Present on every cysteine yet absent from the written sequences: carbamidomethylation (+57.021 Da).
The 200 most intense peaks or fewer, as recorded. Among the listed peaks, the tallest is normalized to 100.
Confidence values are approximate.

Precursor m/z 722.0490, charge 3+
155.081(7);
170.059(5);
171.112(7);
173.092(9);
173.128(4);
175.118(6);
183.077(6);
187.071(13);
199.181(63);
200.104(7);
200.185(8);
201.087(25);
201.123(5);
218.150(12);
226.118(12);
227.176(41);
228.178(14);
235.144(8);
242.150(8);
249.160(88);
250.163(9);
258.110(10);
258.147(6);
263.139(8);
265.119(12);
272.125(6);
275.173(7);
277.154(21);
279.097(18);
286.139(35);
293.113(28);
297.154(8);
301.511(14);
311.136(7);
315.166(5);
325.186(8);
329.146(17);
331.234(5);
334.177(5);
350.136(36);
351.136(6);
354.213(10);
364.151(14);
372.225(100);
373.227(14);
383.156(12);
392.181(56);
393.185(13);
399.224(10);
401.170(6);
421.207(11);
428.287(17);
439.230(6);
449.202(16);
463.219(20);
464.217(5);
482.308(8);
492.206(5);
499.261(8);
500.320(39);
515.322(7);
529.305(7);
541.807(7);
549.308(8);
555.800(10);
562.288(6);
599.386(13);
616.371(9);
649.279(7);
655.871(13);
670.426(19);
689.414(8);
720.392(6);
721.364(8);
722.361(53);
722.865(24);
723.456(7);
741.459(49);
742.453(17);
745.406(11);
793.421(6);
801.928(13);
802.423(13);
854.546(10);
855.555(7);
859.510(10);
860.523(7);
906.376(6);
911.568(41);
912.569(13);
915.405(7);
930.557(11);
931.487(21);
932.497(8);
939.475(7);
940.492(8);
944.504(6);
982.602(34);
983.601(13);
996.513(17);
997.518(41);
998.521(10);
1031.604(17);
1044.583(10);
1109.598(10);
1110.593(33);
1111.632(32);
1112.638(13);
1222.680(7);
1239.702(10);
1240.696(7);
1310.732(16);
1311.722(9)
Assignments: [(155.081, "int. PG"), (171.112, "int. AV"), (173.092, "int. EA-28"), (183.077, "int. EA-18"), (187.071, "int. DA"), (200.104, "int. AQ"), (201.087, "int. EA"), (201.123, "y2-17"), (218.150, "y2"), (226.118, "int. PGA"), (235.144, "int. VY-28"), (242.150, "y5-17^2"), (249.160, "a2"), (250.163, "a2 13C"), (258.110, "int. QE"), (258.147, "y3-17"), (263.139, "int. VY"), (265.119, "int. YE-28"), (275.173, "y3"), (277.154, "b2"), (279.097, "int. YD"), (286.139, "int. DAV"), (293.113, "int. YE"), (311.136, "int. EAQ-18"), (329.146, "int. EAQ"), (334.177, "int. AVY"), (350.136, "int. YDA"), (351.136, "int. YDA 13C"), (354.213, "y4-18"), (364.151, "int. YEA"), (372.225, "y4"), (373.227, "y4 13C"), (392.181, "b3"), (393.185, "b3 13C"), (449.202, "int. YDAV"), (463.219, "b4"), (492.206, "int. YEAQ"), (500.320, "y5"), (562.288, "b5"), (599.386, "y6"), (655.871, "y14^2"), (670.426, "y7"), (720.392, "y15^2"), (741.459, "y8"), (793.421, "y16-17^2"), (801.928, "y16^2"), (802.423, "y16^2 13C"), (854.546, "y9"), (855.555, "y9 13C"), (911.568, "y10"), (912.569, "y10 13C"), (944.504, "y19^2"), (982.602, "y11"), (983.601, "y11 13C"), (1111.632, "y12"), (1112.638, "y12 13C"), (1222.680, "y13-17"), (1239.702, "y13"), (1240.696, "y13 13C"), (1310.732, "y14")]
Suggested sequence: IYDAVYEAQEAGIAAVKPGAK 0.99
Calculated mass: 2163.1212 Da; Share of listed intensity explained: 61%; Bonds covered: 18 of 20; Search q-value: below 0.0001; Observed mass: 2163.125 Da

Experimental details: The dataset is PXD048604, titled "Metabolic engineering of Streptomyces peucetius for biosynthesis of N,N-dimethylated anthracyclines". The specimen is from Streptomyces peucetius subsp. caesius. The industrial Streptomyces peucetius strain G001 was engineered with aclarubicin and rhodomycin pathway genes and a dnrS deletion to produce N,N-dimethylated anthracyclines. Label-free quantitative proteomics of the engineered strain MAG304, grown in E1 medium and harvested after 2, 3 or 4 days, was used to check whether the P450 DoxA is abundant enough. Digestion was done with trypsin. Instrument: Q Exactive HF, HCD.